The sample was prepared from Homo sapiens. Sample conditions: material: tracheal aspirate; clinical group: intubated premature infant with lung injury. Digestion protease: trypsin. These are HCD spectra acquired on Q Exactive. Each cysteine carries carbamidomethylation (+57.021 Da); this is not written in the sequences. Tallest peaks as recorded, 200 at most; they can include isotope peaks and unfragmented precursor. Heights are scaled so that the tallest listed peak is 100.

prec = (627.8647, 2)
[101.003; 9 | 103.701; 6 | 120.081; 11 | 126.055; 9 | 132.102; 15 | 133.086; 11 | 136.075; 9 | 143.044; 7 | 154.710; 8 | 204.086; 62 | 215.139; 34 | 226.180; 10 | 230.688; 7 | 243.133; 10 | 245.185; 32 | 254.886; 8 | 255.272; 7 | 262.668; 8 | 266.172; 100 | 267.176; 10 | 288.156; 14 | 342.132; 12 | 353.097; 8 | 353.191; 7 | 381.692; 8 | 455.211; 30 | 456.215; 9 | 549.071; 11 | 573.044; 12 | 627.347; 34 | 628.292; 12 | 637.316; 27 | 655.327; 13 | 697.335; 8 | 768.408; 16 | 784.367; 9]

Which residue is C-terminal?
L/I, leucine or isoleucine.

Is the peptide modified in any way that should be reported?
Negative.

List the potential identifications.
1. EIPDEISILLL (confidence 99%)

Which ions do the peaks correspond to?
y1 = 132.10, a2 = 215.14, b2 = 243.13, y2 = 245.19, b4 = 455.21, b4 13C = 456.22, int. PDEISI = 655.33, b6 = 697.34, b7 = 784.37

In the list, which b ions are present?
b2, b4, b6 and b7.

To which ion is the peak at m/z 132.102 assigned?
m/z: 132.102 | Ion: y1 | Description: the last residue (L), charge 1+

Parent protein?
Pigment epithelium-derived factor (SERPINF1, P36955), residues 198 to 208.